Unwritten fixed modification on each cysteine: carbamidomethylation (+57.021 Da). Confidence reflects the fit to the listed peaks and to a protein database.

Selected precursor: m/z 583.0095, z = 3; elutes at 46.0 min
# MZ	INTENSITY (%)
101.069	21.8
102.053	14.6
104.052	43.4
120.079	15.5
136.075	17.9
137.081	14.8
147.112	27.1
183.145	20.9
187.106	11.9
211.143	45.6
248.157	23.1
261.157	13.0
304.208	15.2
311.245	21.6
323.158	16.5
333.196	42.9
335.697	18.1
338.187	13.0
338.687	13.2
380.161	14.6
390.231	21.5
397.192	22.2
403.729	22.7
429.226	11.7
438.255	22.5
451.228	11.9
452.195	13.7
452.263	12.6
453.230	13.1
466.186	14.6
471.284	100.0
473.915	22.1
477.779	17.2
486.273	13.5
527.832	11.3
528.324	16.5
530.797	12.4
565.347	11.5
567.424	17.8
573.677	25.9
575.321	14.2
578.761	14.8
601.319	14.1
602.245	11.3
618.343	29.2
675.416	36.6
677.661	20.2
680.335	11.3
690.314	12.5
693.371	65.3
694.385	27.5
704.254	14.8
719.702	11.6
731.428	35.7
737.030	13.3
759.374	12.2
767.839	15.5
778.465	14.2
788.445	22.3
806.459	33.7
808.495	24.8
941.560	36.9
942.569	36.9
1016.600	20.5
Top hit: MPLHTIIPLLQELTK (0.99)
Chemical formula: C81H139N19O21S
Bond coverage: 8 of 14
Protein: WD repeat-containing protein 43 (WDR43, Q15061)
Location: 497-511
Residues the ladder does not order: P2-I6, Q11-L13
Peak annotations: 101.069 Imm-Q; 104.052 Imm-M; 147.112 y1; 248.157 y2; 338.187 b6-H2O²⁺; 403.729 b7²⁺; 452.263 b8²⁺; 471.284 y8²⁺; 527.832 y9²⁺; 565.347 b10²⁺; 601.319 y5-NH3; 618.343 y5; 675.416 int(PLHTII); 693.371 b6; 731.428 y6; 778.465 a7; 788.445 b7-H2O; 806.459 b7; 808.495 y14²⁺; 941.560 y8; 942.569 y8+i; 1016.600 b9

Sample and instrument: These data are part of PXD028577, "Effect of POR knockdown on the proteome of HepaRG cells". In terms of species, the sample is from Homo sapiens. Conditions of this sample: strain: HepaRG; material: differentiated HepaRG cells. Peptides were generated by digestion with trypsin. Which instrument? 6550 iFunnel Q-TOF LC/MS.